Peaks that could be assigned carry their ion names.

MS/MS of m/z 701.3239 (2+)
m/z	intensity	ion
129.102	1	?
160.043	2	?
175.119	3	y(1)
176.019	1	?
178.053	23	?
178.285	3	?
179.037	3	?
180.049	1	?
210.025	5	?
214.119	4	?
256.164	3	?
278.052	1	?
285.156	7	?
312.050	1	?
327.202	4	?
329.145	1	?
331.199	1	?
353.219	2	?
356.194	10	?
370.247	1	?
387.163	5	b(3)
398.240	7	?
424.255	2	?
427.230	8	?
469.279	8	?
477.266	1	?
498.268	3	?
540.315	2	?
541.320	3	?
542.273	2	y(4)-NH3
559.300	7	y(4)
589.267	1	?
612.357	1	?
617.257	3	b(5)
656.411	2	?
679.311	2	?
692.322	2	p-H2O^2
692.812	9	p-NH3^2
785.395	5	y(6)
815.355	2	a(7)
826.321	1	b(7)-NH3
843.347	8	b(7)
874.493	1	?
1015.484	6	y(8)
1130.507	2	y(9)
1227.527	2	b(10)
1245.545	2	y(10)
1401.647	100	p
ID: RDDTEPEPWTR
Estimated probability: 0.99
Other possibilities: -
Mods: none
Formula: C59H88N18O22
Theoretical neutral mass: 1400.6321 Da
Share of listed intensity explained: 57%
Bond coverage: 6 of 10
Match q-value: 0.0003
Protein match: E3 ubiquitin-protein ligase UHRF1 (Uhrf1, Q8VDF2)
Protein's organism: Mus musculus
Neutral mass: 1400.633 Da
Stretches of unproven order: T4-E5, P6-E7, P8-T10

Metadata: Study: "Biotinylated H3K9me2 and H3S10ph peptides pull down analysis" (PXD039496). Sample: Mus musculus. Recorded for this sample: strain: EGFP-SSC cell line; material: spermatogonial stem cell lysate; treatment: H3K9me2 peptide bait; time: 48 h differentiation co-culture; extract: biotin-streptavidin peptide pull-down, on-bead digest. The digesting enzyme was trypsin. Recorded on Orbitrap Fusion Lumos. The software merged each recognised isotope cluster into one peak at charge 1.